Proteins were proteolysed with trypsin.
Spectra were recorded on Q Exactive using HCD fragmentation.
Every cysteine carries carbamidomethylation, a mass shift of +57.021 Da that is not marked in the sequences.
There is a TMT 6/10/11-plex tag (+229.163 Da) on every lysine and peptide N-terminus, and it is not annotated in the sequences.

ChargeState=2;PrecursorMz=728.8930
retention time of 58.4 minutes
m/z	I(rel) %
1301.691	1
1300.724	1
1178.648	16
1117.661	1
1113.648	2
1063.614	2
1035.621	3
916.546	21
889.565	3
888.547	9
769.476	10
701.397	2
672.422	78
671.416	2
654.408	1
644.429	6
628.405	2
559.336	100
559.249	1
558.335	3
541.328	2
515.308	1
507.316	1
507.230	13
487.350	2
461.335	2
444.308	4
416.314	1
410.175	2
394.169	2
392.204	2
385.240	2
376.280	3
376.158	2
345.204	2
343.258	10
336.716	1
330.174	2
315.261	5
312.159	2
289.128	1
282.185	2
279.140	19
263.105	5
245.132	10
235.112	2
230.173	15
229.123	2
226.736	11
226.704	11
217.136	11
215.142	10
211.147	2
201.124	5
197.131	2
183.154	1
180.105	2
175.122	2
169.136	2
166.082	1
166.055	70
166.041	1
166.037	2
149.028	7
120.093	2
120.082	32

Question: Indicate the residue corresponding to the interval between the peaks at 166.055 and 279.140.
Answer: Between the peaks lies a gap of 113.085, matching leucine or isoleucine (L/I), for which the residue mass is 113.084.

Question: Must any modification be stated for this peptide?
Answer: Yes. Present: oxidation on M10.

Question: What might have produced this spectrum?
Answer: LTDLPFFDLM[Oxidation]
Match confidence: near certain
Could also be: -

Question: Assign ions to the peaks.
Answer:
120.082: Imm-F
166.055: y1
183.154: LP-CO internal
201.124: DL-CO internal
211.147: LP internal
215.142: y2-CH4SO
217.136: PF-CO internal
229.123: DL internal
230.173: cleaved tag
235.112: FD-CO internal
245.132: PF internal
263.105: FD internal
279.140: y2
315.261: a1
330.174: y3-CH4SO
343.258: b1
376.158: y3-H2O
392.204: PFF internal
394.169: y3
410.175: FFD internal
416.314: a2
444.308: b2
507.230: PFFD internal
541.328: b3-H2O
559.336: b3
644.429: a4
654.408: b4-H2O
672.422: b4
769.476: b5
888.547: a6
889.565: a6 13C
916.546: b6
1035.621: a7
1063.614: b7
1178.648: b8